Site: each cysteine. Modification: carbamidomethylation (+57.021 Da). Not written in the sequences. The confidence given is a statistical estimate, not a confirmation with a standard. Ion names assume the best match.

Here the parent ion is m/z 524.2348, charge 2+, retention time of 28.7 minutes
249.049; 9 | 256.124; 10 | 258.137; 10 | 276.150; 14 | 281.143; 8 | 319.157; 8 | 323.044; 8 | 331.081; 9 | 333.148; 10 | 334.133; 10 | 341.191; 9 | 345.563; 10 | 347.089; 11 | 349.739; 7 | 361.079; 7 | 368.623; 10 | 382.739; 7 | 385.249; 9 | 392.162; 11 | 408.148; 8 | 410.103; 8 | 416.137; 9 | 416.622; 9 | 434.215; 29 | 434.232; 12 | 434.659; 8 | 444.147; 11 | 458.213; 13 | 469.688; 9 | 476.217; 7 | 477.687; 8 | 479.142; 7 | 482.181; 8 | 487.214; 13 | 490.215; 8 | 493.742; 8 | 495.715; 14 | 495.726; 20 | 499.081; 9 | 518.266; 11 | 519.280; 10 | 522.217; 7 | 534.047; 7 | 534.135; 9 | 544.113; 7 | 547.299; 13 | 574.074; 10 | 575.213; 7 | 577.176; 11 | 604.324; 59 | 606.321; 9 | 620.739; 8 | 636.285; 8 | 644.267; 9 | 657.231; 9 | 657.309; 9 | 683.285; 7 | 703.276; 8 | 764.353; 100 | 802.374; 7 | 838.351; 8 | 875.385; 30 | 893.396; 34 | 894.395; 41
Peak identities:
- 276.150: y2+ +EK
- 434.232: y4+ +SA
- 547.299: y5+ +L
- 604.324: y6+ +G
- 764.353: y7+ +C
- 893.396: y8+ +E
- 495.726: y9++ +P
- 444.147: b4+
- 258.137: y2-H2O+
- 875.385: y8-H2O+
- 487.214: y9-NH3++
- 683.285: b7-H2O+
- 256.124: a3+
- 644.267: int(PECGLS)
ID: GPECGLSAEK (99%)
Modifications: only the fixed ones
Calculated mass: 1046.4703 Da
Precursor error: -14.5 ppm
Explained intensity: 41%
Bond coverage: 7 of 9
Measured neutral mass: 1046.455 Da
Termini: one end was not made by the enzyme
Residues the ladder does not order: S7-A8, E9-K10

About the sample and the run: Sample details: organism: Macaca fascicularis; material: sperm. enzyme=trypsin. The instrument was timsTOF Pro.